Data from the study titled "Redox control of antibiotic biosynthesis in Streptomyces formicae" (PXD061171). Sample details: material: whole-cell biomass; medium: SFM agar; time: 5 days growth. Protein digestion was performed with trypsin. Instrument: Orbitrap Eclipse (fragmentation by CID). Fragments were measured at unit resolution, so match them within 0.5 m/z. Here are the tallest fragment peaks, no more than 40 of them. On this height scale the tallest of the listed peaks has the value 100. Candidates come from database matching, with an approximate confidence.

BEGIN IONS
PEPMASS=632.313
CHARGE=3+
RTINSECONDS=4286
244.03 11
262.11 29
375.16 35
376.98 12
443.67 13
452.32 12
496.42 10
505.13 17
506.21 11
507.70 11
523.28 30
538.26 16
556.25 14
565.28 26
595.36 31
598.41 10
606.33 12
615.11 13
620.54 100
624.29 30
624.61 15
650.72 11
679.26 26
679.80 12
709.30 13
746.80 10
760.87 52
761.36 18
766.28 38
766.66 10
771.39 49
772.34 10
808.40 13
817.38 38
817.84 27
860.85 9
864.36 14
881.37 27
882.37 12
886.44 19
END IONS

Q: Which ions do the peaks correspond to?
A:
- 262.11: y2 +SR
- 375.16: y3 +I
- 538.26: y4 +Y
- 595.36: y5 +G
- 709.30: y6 +N
- 766.28: y7 +G
- 881.37: y8 +D
- 505.13: y9^2 +Q
- 452.32: b1 +(tmtpro)-F
- 523.28: b2 +A
- 624.29: b3 +T
- 771.39: b4 +F
- 886.44: b5 +D
- 565.28: b7^2 +QD
- 650.72: b9^2 +GN
- 679.26: b10^2 +G
- 760.87: b11^2 +Y
- 817.38: b12^2 +I
- 860.85: b13^2 +S
- 864.36: y8-NH3
- 606.33: b3-H2O
- 556.25: b7-H2O^2
- 808.40: b12-H2O^2
- 772.34: b4+i
- 882.37: y8+i

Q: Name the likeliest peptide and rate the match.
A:
  (tmtpro)-FATFDQDGNGYISR (near certain)

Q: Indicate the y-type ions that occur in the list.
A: y2, y3, y4, y5, y6, y7, y8 and y9.

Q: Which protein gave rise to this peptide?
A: Putative calcium binding protein (KY5_3550c, A0A291QAI0), residues 14 to 27.